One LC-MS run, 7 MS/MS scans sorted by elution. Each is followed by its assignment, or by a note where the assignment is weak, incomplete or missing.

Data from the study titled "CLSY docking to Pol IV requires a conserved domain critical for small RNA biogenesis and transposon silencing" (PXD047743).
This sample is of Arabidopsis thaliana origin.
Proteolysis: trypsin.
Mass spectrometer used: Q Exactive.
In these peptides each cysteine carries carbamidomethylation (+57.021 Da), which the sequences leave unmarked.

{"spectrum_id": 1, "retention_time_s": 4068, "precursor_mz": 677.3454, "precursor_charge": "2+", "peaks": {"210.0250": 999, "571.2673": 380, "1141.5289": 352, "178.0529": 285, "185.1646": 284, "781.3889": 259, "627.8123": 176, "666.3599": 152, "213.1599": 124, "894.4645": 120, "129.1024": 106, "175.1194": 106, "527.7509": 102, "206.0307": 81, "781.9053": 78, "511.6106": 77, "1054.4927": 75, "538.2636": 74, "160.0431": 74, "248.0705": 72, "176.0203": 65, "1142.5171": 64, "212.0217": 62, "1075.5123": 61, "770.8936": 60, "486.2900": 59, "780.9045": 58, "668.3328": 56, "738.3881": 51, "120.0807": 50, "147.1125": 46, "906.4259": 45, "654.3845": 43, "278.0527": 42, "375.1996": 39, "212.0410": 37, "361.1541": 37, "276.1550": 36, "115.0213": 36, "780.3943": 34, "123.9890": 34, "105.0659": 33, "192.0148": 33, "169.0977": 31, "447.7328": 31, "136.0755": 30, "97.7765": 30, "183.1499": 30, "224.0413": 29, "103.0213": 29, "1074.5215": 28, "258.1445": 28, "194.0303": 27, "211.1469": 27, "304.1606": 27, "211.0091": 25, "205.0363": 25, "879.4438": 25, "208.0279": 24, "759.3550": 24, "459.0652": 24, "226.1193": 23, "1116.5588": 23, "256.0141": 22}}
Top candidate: VLSCIDKYAER
Assignment confidence: 0.99
Could also be: none
Annotated peaks:
| m/z | ion |
|---|---|
| 175.1194 | y1 +R |
| 304.1606 | y2 +E |
| 375.1996 | y3 +A |
| 538.2636 | y4 +Y |
| 666.3599 | y5 +K |
| 781.3889 | y6 +D |
| 894.4645 | y7 +I |
| 447.7328 | y7++ |
| 1054.4927 | y8 +C |
| 527.7509 | y8++ |
| 1141.5289 | y9 +S |
| 571.2673 | y9++ |
| 627.8123 | y10++ +L |
| 213.1599 | b2 +VL |
| 185.1646 | a2 |
| 668.3328 | parent-H2O++ |
| 248.0705 | int SC |
| 361.1541 | int LSC |
| 136.0755 | immonium Y |

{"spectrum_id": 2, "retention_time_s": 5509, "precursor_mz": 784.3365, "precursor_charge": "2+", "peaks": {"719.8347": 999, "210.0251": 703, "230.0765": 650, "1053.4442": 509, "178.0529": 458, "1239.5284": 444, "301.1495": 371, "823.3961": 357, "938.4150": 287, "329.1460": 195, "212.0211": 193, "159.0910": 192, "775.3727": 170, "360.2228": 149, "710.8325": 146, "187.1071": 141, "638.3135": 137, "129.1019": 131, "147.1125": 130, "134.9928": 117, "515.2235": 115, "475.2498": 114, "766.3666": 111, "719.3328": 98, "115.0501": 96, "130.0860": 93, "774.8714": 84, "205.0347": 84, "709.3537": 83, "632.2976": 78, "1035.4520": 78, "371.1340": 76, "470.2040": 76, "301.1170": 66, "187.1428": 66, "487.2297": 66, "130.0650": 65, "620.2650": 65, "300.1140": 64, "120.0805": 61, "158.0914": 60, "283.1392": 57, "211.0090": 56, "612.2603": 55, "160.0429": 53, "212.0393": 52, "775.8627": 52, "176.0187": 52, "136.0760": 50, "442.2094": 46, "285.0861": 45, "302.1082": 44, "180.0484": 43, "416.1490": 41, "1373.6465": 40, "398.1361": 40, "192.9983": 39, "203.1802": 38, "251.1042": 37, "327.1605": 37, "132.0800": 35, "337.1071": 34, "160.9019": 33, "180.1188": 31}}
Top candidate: GGDVWDDGGAYDNVK
Assignment confidence: 0.99
Could also be: none
Annotated peaks:
| m/z | ion |
|---|---|
| 147.1125 | y1 +K |
| 360.2228 | y3 +NV |
| 475.2498 | y4 +D |
| 638.3135 | y5 +Y |
| 709.3537 | y6 +A |
| 766.3666 | y7 +G |
| 823.3961 | y8 +G |
| 938.4150 | y9 +D |
| 1053.4442 | y10 +D |
| 1239.5284 | y11 +W |
| 620.2650 | y11++ |
| 115.0501 | b2 +GG |
| 230.0765 | b3 +D |
| 329.1460 | b4 +V |
| 515.2235 | b5 +W |
| 129.1019 | y1-H2O |
| 130.0860 | y1-NH3 |
| 301.1495 | a4 |
| 487.2297 | a5 |
| 136.0760 | immonium Y |
| 159.0910 | immonium W |

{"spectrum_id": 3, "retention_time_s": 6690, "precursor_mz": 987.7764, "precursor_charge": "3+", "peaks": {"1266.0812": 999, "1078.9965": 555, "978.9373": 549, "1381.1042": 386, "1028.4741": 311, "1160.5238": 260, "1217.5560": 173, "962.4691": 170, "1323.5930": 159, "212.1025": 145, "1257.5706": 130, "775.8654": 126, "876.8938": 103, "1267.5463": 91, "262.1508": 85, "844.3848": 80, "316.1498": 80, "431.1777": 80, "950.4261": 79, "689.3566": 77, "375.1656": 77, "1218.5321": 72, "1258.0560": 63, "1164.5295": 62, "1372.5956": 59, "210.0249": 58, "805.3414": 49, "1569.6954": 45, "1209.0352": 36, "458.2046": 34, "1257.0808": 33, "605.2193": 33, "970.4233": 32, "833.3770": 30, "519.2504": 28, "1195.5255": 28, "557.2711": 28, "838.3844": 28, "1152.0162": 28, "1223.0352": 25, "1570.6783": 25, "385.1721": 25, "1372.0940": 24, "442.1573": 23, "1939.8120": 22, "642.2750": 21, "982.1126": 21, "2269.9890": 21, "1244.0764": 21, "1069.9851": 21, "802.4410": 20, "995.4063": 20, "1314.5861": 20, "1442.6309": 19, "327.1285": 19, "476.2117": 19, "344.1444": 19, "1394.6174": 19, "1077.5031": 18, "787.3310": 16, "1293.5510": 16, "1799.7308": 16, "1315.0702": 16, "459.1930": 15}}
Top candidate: SIDDPNYTVGFSDRTESDCLGLQESR
Assignment confidence: 0.99
Could also be: none
Annotated peaks:
| m/z | ion |
|---|---|
| 262.1508 | y2 +SR |
| 519.2504 | y4 +QE |
| 689.3566 | y6 +GL |
| 802.4410 | y7 +L |
| 962.4691 | y8 +C |
| 1077.5031 | y9 +D |
| 1164.5295 | y10 +S |
| 1394.6174 | y12 +TE |
| 775.8654 | y13++ +R |
| 833.3770 | y14++ +D |
| 876.8938 | y15++ +S |
| 950.4261 | y16++ +F |
| 978.9373 | y17++ +G |
| 1028.4741 | y18++ +V |
| 1078.9965 | y19++ +T |
| 1160.5238 | y20++ +Y |
| 1217.5560 | y21++ +N |
| 1266.0812 | y22++ +P |
| 1323.5930 | y23++ +D |
| 1381.1042 | y24++ +D |
| 316.1498 | b3 +SID |
| 431.1777 | b4 +D |
| 642.2750 | b6 +PN |
| 805.3414 | b7 +Y |
| 970.4233 | y17-NH3++ |
| 1069.9851 | y19-H2O++ |
| 1152.0162 | y20-NH3++ |
| 1209.0352 | y21-NH3++ |
| 1257.0808 | y22-H2O++ |
| 1257.5706 | y22-NH3++ |
| 1314.5861 | y23-H2O++ |
| 1315.0702 | y23-NH3++ |
| 1372.0940 | y24-H2O++ |
| 1372.5956 | y24-NH3++ |
| 787.3310 | b7-H2O |
| 982.1126 | parent-NH3+++ |
| 212.1025 | int PN |
| 327.1285 | int DPN |
| 344.1444 | int IDD |
| 375.1656 | int PNY |
| 442.1573 | int DDPN |
| 476.2117 | int PNYT |

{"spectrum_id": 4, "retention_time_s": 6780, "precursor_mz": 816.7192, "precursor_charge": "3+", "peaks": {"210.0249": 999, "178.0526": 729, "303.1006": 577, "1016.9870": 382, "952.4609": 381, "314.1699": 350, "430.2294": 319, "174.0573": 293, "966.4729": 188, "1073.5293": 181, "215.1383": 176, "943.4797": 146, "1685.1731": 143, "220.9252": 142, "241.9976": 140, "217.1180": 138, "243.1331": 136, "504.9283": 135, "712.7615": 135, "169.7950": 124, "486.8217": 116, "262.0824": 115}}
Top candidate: [+42.0106]-MELESETQELHLHVNGEPEGK
Assignment confidence: 0.90
Could also be: none
Annotated peaks:
| m/z | ion |
|---|---|
| 430.2294 | y4 |
| 966.4729 | y9 |
| 952.4609 | y17++ |
| 1016.9870 | y18++ +E |
| 1073.5293 | y19++ +L |
| 174.0573 | b1 +[+42.0106]-M |
| 303.1006 | b2 +E |

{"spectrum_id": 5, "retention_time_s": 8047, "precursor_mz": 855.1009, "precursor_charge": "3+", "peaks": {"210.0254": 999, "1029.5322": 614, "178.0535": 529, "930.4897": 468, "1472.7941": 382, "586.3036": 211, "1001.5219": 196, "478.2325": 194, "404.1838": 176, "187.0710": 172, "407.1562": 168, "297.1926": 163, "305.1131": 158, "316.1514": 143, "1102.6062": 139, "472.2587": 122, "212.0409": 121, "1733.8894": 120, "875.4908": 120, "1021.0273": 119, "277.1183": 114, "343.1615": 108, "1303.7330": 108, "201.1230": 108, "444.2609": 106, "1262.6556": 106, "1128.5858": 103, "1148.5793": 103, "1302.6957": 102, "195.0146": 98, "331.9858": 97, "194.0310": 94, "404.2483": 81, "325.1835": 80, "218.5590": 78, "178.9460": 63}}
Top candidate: GEVGYPGGIFNPLNFAPTQEAKEK
Assignment confidence: 0.90
Could also be: none
Annotated peaks:
| m/z | ion |
|---|---|
| 404.2483 | y3 +KEK |
| 930.4897 | y8 |
| 1001.5219 | y9 +A |
| 1148.5793 | y10 +F |
| 1262.6556 | y11 +N |
| 1472.7941 | y13 +PL |
| 1733.8894 | y15 +FN |
| 1029.5322 | y19++ |
| 187.0710 | b2 +GE |
| 343.1615 | b4 +VG |
| 1021.0273 | y19-NH3++ |
| 472.2587 | int IFNP |

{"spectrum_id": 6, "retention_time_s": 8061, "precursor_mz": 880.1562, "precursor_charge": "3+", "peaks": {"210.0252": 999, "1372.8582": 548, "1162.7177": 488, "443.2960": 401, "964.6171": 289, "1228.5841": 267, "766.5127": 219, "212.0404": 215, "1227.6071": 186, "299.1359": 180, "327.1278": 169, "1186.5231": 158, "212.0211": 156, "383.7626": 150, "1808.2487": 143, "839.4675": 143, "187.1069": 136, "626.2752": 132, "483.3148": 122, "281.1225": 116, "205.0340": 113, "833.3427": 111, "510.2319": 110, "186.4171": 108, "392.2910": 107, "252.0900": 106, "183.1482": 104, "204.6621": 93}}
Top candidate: EGSAIDALGAYFAPIPTPTPIIPAKK
Assignment confidence: 0.60
Could also be: something else (0.40)
Annotated peaks:
| m/z | ion |
|---|---|
| 443.2960 | y4 |
| 766.5127 | y7 +PII |
| 383.7626 | y7++ |
| 964.6171 | y9 +PT |
| 1162.7177 | y11 +PT |
| 1372.8582 | y13 +PI |
| 327.1278 | b4-H2O |
| 626.2752 | b7-H2O |

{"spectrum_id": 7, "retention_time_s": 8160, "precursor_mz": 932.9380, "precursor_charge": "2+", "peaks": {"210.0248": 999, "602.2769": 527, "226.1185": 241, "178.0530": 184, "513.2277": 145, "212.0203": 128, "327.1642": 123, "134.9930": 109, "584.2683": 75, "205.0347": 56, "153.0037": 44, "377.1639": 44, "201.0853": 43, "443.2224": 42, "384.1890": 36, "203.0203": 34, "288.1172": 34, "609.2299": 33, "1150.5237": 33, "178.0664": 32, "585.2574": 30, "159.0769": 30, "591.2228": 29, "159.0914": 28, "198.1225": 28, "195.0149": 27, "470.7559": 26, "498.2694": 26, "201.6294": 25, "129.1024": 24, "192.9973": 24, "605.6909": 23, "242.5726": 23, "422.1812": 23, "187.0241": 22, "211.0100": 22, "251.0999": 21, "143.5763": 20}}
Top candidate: DYGSWVSNQLIPQTGEA
Assignment confidence: 0.90
Could also be: none
Annotated peaks:
| m/z | ion |
|---|---|
| 377.1639 | y4 |
| 602.2769 | y6 +PQ |
| 609.2299 | b5 |
| 1150.5237 | b10 |
| 201.0853 | y2-H2O |
| 584.2683 | y6-H2O |
| 585.2574 | y6-NH3 |
| 591.2228 | b5-H2O |
| 251.0999 | a2 |
| 288.1172 | int TGE |
| 327.1642 | int PQT |
| 384.1890 | int PQTG |
| 443.2224 | int SNQL |
| 513.2277 | int PQTGE |
| 159.0914 | immonium W |